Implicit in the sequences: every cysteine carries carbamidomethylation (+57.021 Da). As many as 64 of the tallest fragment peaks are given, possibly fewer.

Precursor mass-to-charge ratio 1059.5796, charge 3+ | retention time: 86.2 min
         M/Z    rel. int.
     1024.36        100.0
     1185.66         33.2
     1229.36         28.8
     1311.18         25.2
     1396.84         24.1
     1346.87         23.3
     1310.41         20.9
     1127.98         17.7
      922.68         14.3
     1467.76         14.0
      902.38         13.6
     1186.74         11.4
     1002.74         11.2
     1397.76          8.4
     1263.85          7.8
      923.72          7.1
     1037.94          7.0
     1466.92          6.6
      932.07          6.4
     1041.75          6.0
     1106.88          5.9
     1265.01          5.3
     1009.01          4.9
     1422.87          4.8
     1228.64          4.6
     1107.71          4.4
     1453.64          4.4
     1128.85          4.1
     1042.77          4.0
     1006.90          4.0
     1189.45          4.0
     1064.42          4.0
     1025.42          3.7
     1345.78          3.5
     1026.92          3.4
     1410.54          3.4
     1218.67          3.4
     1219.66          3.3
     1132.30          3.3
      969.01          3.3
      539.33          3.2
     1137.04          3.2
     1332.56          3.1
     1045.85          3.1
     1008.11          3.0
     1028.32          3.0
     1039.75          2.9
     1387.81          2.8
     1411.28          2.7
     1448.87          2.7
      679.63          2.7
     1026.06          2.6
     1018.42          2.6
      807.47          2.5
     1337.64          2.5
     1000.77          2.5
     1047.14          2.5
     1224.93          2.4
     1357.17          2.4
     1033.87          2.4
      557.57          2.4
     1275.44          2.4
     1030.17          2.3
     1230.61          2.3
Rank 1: no reliable match
Observed mass: 3175.717 Da

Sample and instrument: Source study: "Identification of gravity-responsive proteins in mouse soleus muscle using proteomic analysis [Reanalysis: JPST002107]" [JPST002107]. Sampled organism(s): Mus musculus. Proteins were subjected to digestion with trypsin. Spectra from LTQ Orbitrap Elite, fragmentation method CID. Expect fragment mass errors of up to 0.5 m/z.